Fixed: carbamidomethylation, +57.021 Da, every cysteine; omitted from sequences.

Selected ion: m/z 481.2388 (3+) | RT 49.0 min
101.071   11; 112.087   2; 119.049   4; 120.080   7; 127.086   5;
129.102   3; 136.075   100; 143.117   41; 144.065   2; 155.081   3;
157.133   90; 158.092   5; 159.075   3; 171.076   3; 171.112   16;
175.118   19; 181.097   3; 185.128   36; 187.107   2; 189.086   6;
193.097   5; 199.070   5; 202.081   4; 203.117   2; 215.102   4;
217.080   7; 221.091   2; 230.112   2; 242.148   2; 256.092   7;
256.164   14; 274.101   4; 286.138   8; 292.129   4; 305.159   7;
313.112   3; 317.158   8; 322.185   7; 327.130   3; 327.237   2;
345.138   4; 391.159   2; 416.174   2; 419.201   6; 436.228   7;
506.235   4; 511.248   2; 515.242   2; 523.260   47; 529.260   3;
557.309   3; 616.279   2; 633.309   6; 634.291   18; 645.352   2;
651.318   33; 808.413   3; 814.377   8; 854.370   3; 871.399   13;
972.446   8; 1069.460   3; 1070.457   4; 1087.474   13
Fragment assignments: 175.118 [y1 +R] | 322.185 [y2 +F] | 436.228 [y3 +N] | 523.260 [y4 +S] | 651.318 [y5 +Q] | 814.377 [y6 +Y] | 871.399 [y7 +G] | 972.446 [y8 +T] | 1087.474 [y9 +D] | 185.128 [b2 +AI] | 256.164 [b3 +A] | 158.092 [y1-NH3] | 305.159 [y2-NH3] | 419.201 [y3-NH3] | 506.235 [y4-NH3] | 633.309 [y5-H2O] | 634.291 [y5-NH3] | 317.158 [y5-H2O²⁺] | 854.370 [y7-NH3] | 1069.460 [y9-H2O] | 1070.457 [y9-NH3] | 157.133 [a2] | 143.117 [internal-AV-CO] | 159.075 [internal-TG] | 171.112 [internal-AV] | 187.107 [internal-VD-CO] | 189.086 [internal-DT-CO] | 193.097 [internal-GY-CO] | 199.070 [internal-DT-H2O] | 202.081 [internal-SN] | 215.102 [internal-VD] | 217.080 [internal-DT] | 221.091 [internal-GY] | 256.092 [internal-DTG-H2O] | 274.101 [internal-DTG] | 286.138 [internal-AVD] | 292.129 [internal-YQ] | 101.071 [Imm-Q] | 112.087 [Imm-R-NH3] | 120.080 [Imm-F] | 136.075 [Imm-Y]
Call: AIAVDTGYQSNFR, confident
Modified residues: none
Calculated monoisotopic mass: 1440.6997 Da
Mass error: -3.6 ppm
Explained intensity: 90%
Bonds covered: 11 of 12
Observed mass: 1440.695 Da
Order not fixed by the main ion series: A1-I2

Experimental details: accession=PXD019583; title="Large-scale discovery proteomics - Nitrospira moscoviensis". The analysed material came from Nitrospira moscoviensis. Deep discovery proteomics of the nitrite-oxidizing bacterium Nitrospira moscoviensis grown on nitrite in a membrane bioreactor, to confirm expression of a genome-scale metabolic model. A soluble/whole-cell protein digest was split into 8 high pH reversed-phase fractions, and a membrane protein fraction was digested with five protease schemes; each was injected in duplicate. Experimental condition: run type: fraction series; strain: M-1; genome: NZ_CP011801.1; material: cells; medium: NOB mineral salts medium with nitrite; setting: membrane bioreactor, steady state; extract: soluble protein fraction, high pH reversed-phase fractionated; fraction: high pH fraction 3. The protease here was trypsin. The mass spectrometer was Q Exactive.